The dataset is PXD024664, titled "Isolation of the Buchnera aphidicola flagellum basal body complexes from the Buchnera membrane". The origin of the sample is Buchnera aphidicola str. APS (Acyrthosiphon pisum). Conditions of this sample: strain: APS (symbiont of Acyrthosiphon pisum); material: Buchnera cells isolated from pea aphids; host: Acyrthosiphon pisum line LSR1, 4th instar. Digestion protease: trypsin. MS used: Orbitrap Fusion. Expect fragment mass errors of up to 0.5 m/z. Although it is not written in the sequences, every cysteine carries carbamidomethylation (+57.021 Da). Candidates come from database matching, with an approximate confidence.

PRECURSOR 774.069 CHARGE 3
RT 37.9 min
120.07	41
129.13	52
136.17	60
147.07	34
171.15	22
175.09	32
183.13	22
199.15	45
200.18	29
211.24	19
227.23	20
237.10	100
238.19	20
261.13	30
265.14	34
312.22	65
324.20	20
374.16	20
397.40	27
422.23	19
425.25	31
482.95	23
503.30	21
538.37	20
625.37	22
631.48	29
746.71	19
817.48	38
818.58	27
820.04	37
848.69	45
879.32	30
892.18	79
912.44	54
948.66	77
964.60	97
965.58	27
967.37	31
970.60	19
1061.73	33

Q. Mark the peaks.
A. y1 +K = 147.07; y2 +N = 261.13; y3 +I = 374.16; y4 +E = 503.30; y5 +K = 631.48; y14²⁺ = 820.04; y15²⁺ +G = 848.69; y16²⁺ +S = 892.18; y17²⁺ +I = 948.66; y19²⁺ +LI = 1061.73; b2 +TP = 199.15; b3 +L = 312.22; b4 +I = 425.25; b5 +I = 538.37; b6 +S = 625.37; y1-H2O = 129.13; a2 = 171.15; immonium Y = 136.17

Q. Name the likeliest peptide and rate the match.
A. TPLIISGPSEDSSELYKEINK
Match probability: 99%

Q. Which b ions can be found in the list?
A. b2, b3, b4, b5 and b6.

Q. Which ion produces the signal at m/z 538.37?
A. m/z 538.37 is due to b5, that is, the first 5 residues (TPLII), charge 1+.

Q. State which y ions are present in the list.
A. y1, y2, y3, y4, y5, y14, y15, y16, y17 and y19.

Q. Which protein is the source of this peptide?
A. Protein translocase subunit SecA (secA, P57297), residues 221 to 241.